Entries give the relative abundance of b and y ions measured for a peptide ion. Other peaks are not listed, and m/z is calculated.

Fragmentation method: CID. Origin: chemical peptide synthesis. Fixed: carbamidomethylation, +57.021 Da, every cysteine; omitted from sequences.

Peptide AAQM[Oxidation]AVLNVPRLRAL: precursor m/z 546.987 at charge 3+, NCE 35
180.124=1 = y3++
203.139=1 = y2+
271.140=5 = b3+
359.240=1 = y3+
363.243=13 = y6++
412.777=18 = y7++
418.175=11 = b4+
469.798=29 = y8++
472.324=11 = y4+
489.213=13 = b5+
526.340=100 = y9++
575.875=80 = y10++
584.319=2 = b11++
588.281=8 = b6+
611.393=56 = y11++
628.425=1 = y5+
684.911=71 = y12++
701.365=4 = b7+
718.911=3 = b13++
725.478=2 = y6+
748.940=39 = y13++
754.430=18 = b14++
784.459=2 = y14++
815.408=2 = b8+
824.547=1 = y7+
914.476=2 = b9+
938.589=1 = y8+
1051.673=1 = y9+
1221.779=1 = y11+

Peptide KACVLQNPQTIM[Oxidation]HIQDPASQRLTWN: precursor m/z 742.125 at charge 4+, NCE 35
230.123=1 = b4++
319.140=10 = y2+
345.190=1 = y5++
350.694=2 = b6++
360.170=1 = b3+
407.716=2 = b7++
409.219=1 = y6++
420.188=6 = y3+
452.735=3 = y7++
456.242=1 = b8++
459.238=2 = b4+
488.254=1 = y8++
513.259=1 = b13+++
520.271=3 = b9++
533.272=4 = y4+
536.780=11 = y9++
570.795=3 = b10++
571.611=1 = y14+++
572.323=4 = b5+
593.640=2 = b15+++
594.294=5 = y10++
609.305=2 = y15+++
627.337=4 = b11++
631.982=2 = b16+++
642.988=2 = y16+++
658.323=3 = y11++
685.674=7 = y17+++
689.373=6 = y5+
700.381=8 = b6+
700.855=8 = b12++
717.022=5 = b19+++
756.039=4 = y19+++
759.709=2 = b20+++
769.384=2 = b13++
783.395=2 = y13++
798.725=3 = y20+++
811.742=23 = b21+++
814.424=20 = b7+
817.432=8 = y6+
825.926=6 = b14++
836.420=3 = y21+++
849.437=56 = b22+++
856.912=2 = y14++
869.443=2 = y22+++
883.120=100 = b23+++
889.956=15 = b15++
904.464=12 = y7+
911.477=3 = b8+
913.454=7 = y15++
947.469=36 = b16++
963.978=8 = y16++
975.501=2 = y8+
995.995=1 = b17++
1028.007=2 = y17++
1031.514=11 = b18++
1039.535=2 = b9+
1072.553=4 = y9+
1075.030=1 = b19++
1076.534=6 = y18++
1133.555=1 = y19++
1140.583=1 = b10+
1187.580=2 = y10+
1197.585=1 = y20++
1217.110=1 = b21++
1253.667=1 = b11+
1273.652=1 = b22++
1315.639=1 = y11+
1383.676=1 = y23++
1400.703=1 = b12+
1428.723=1 = y12+

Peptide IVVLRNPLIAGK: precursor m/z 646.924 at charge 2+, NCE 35
204.134=14 = y2+
213.160=8 = b2+
275.171=48 = y3+
312.228=8 = b3+
348.232=8 = b6++
388.255=22 = y4+
396.758=8 = b7++
425.312=2 = b4+
434.772=3 = y8++
453.300=13 = b8++
491.314=9 = y9++
501.340=2 = y5+
509.842=3 = b9++
540.848=39 = y10++
545.361=5 = b10++
573.872=10 = b11++
581.413=22 = b5+
590.382=21 = y11++
598.392=28 = y6+
695.456=23 = b6+
712.435=11 = y7+
792.509=3 = b7+
868.536=13 = y8+
905.593=56 = b8+
981.620=13 = y9+
1018.677=100 = b9+
1080.689=20 = y10+
1089.714=58 = b10+
1146.736=87 = b11+
1179.757=1 = y11+

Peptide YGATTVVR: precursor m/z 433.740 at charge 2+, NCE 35
175.119=12 = y1+
221.092=62 = b2+
274.187=18 = y2+
288.179=1 = y5++
292.129=39 = b3+
323.698=3 = y6++
352.208=2 = y7++
373.256=27 = y3+
393.177=23 = b4+
474.303=54 = y4+
494.225=5 = b5+
575.351=100 = y5+
593.293=9 = b6+
646.388=77 = y6+
692.361=4 = b7+
703.410=44 = y7+

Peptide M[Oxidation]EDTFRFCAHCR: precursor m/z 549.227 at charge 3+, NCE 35
168.078=1 = y2++
175.119=2 = y1+
236.608=2 = y3++
272.126=1 = y4++
277.085=4 = b2+
335.150=3 = y2+
352.142=2 = y5++
392.112=5 = b3+
398.668=3 = b6++
425.676=2 = y6++
472.203=7 = b7++
472.209=7 = y3+
493.160=4 = b4+
503.727=15 = y7++
543.246=15 = y4+
552.218=1 = b8++
577.261=16 = y8++
587.736=2 = b9++
627.785=36 = y9++
640.228=2 = b5+
656.266=4 = b10++
685.298=100 = y10++
703.276=3 = y5+
736.281=3 = b11++
749.819=24 = y11++
796.329=1 = b6+
850.345=2 = y6+
943.398=1 = b7+
1103.428=1 = b8+
1174.466=1 = b9+

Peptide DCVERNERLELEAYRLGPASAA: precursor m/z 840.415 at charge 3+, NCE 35
248.124=1 = y3+
276.065=5 = b2+
319.161=1 = y4+
375.133=3 = b3+
416.214=4 = y5+
452.185=4 = b7++
453.246=2 = y9++
473.235=8 = y6+
504.176=3 = b4+
530.235=20 = b8++
553.285=3 = y11++
586.320=8 = y7+
651.299=48 = b10++
660.277=9 = b5+
674.349=3 = y13++
707.841=13 = b11++
742.421=19 = y8+
772.362=70 = b12++
774.320=12 = b6+
807.881=11 = b13++
808.941=100 = y15++
873.463=11 = y16++
889.412=15 = b14++
903.362=23 = b7+
905.484=18 = y9+
930.484=25 = y17++
967.463=6 = b15++
976.521=57 = y10+
1008.535=6 = y18++
1024.005=9 = b16++
1052.516=4 = b17++
1059.464=3 = b8+
1105.564=31 = y11+
1122.590=3 = y20++
1136.561=6 = b19++
1172.548=6 = b9+
1180.077=2 = b20++
1202.605=1 = y21++
1215.595=3 = b21++
1218.648=40 = y12+
1301.590=1 = b10+
1347.690=7 = y13+
1414.674=1 = b11+
1460.774=9 = y14+
1777.817=1 = b14+

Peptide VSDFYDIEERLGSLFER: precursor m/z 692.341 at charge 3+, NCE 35
226.119=1 = y3++
282.661=1 = y4++
302.135=7 = b3+
304.162=1 = y2+
326.177=1 = y5++
354.687=1 = y6++
411.229=1 = y7++
449.203=7 = b4+
451.230=8 = y3+
489.280=6 = y8++
553.801=9 = y9++
564.314=4 = y4+
612.266=7 = b5+
618.323=12 = y10++
627.786=7 = b10++
651.346=7 = y5+
674.865=11 = y11++
684.328=1 = b11++
708.367=17 = y6+
712.838=2 = b12++
727.293=3 = b6+
732.378=31 = y12++
756.354=1 = b13++
812.896=2 = b14++
813.910=100 = y13++
821.452=4 = y7+
840.377=3 = b7+
886.430=1 = b15++
887.444=57 = y14++
950.952=1 = b16++
969.420=2 = b8+
977.553=1 = y8+
988.473=83 = y16++
1098.463=1 = b9+
1106.595=1 = y9+
1254.564=1 = b10+
1367.648=1 = b11+
1424.669=1 = b12+
1511.701=1 = b13+

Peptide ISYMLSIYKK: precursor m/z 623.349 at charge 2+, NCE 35
201.123=5 = b2+
275.208=4 = y2+
364.187=14 = b3+
376.239=1 = y6++
438.271=14 = y3+
441.760=3 = y7++
495.227=15 = b4+
523.291=77 = y8++
550.296=3 = b9++
551.355=14 = y4+
566.807=100 = y9++
608.311=10 = b5+
638.387=56 = y5+
695.343=2 = b6+
751.471=67 = y6+
808.427=2 = b7+
882.512=52 = y7+
971.491=3 = b8+
1045.575=49 = y8+
1099.586=4 = b9+
1132.607=25 = y9+

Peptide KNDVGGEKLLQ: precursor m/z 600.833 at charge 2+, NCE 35
243.145=12 = b2+
257.635=1 = b5++
260.160=21 = y2+
286.145=1 = b6++
344.205=1 = y6++
358.172=22 = b3+
373.245=4 = y3+
414.714=2 = b8++
422.250=4 = y8++
457.241=23 = b4+
471.256=16 = b9++
501.340=16 = y4+
514.262=43 = b5+
527.798=100 = b10++
536.785=11 = y10++
571.283=6 = b6+
630.382=4 = y5+
687.404=13 = y6+
700.326=23 = b7+
744.425=75 = y7+
828.421=28 = b8+
843.493=44 = y8+
941.505=34 = b9+
958.520=26 = y9+
1054.589=85 = b10+
1072.563=65 = y10+

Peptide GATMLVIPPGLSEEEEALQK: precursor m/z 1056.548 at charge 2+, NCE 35
361.154=1 = b4+
388.255=1 = y3+
459.293=1 = y4+
474.238=2 = b5+
573.307=10 = b6+
588.293=1 = y10++
588.335=1 = y5+
665.330=1 = y12++
686.391=17 = b7+
713.857=3 = y13++
717.378=1 = y6+
770.399=1 = y14++
783.443=1 = b8+
819.933=1 = y15++
846.420=1 = y7+
876.475=1 = y16++
880.496=1 = b9+
937.518=1 = b10+
941.995=1 = y17++
975.463=1 = y8+
992.519=2 = y18++
1050.602=1 = b11+
1062.495=1 = y9+
1137.634=1 = b12+
1175.579=1 = y10+
1232.600=2 = y11+
1266.676=1 = b13+
1329.653=2 = y12+
1395.719=1 = b14+
1426.706=100 = y13+
1524.761=1 = b15+
1539.790=9 = y14+
1638.859=2 = y15+
1653.804=1 = b16+
1724.841=1 = b17+
1751.943=1 = y16+
1837.925=1 = b18+
1965.984=1 = b19+

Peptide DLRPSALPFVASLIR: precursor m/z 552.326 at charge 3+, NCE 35
175.119=2 = y1+
193.113=1 = b3++
201.147=1 = y3++
229.118=1 = b2+
241.640=1 = b4++
280.182=1 = y5++
285.156=1 = b5++
288.203=13 = y2+
320.674=2 = b6++
329.716=3 = y6++
377.216=9 = b7++
385.219=2 = b3+
401.287=8 = y3+
403.250=1 = y7++
425.743=16 = b8++
451.777=100 = y8++
482.272=1 = b4+
488.319=25 = y4+
499.277=12 = b9++
508.319=2 = y9++
548.811=1 = b10++
559.356=28 = y5+
569.304=1 = b5+
584.330=46 = b11++
627.846=18 = b12++
635.880=1 = y12++
640.341=7 = b6+
658.425=11 = y6+
684.388=16 = b13++
713.930=1 = y13++
740.930=13 = b14++
753.425=50 = b7+
770.472=1 = y14++
805.493=6 = y7+
850.478=1 = b8+
902.546=10 = y8+
997.547=6 = b9+
1096.615=1 = b10+
1167.652=1 = b11+
1254.684=1 = b12+
1367.768=1 = b13+

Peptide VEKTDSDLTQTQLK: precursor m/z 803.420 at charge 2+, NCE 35
229.118=1 = b2+
260.197=2 = y2+
357.213=6 = b3+
388.177=3 = b7++
388.255=3 = y3+
416.250=1 = y7++
458.261=8 = b4+
489.303=14 = y4+
495.243=1 = b9++
517.280=1 = y9++
559.272=1 = b10++
573.288=18 = b5+
609.796=1 = b11++
617.362=11 = y5+
625.317=1 = y11++
660.320=9 = b6+
673.825=3 = b12++
689.365=100 = y12++
718.409=27 = y6+
730.367=4 = b13++
753.886=14 = y13++
775.347=17 = b7+
831.493=29 = y7+
888.431=10 = b8+
946.520=15 = y8+
989.479=7 = b9+
1033.552=37 = y9+
1117.537=8 = b10+
1148.579=34 = y10+
1218.585=4 = b11+
1249.627=58 = y11+
1346.643=5 = b12+
1377.722=5 = y12+
1459.728=5 = b13+
1506.765=1 = y13+

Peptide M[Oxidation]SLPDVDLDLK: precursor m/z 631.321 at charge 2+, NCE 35
235.075=14 = b2+
260.197=2 = y2+
302.171=2 = y5++
348.159=28 = b3+
375.224=2 = y3+
409.219=1 = y7++
445.212=1 = b4+
457.745=3 = y8++
488.308=2 = y4+
514.287=4 = y9++
557.803=1 = y10++
560.238=1 = b5+
603.335=8 = y5+
659.307=2 = b6+
702.403=2 = y6+
774.334=1 = b7+
817.430=2 = y7+
887.418=1 = b8+
914.483=100 = y8+
1002.445=4 = b9+
1027.567=7 = y9+
1114.599=1 = y10+
1115.529=2 = b10+

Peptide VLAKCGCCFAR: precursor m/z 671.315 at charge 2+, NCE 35
213.160=9 = b2+
246.156=4 = y2+
284.197=4 = b3+
315.176=7 = b6++
357.147=4 = y5++
393.224=6 = y3+
395.191=7 = b7++
412.292=10 = b4+
465.673=8 = y7++
475.206=5 = b8++
529.720=39 = y8++
548.740=9 = b9++
553.255=7 = y4+
565.239=86 = y9++
572.323=28 = b5+
584.259=20 = b10++
621.781=46 = y10++
629.344=18 = b6+
713.286=5 = y5+
770.307=45 = y6+
789.375=4 = b7+
930.338=100 = y7+
949.405=1 = b8+
1058.433=14 = y8+
1096.474=2 = b9+
1129.470=16 = y9+
1167.511=8 = b10+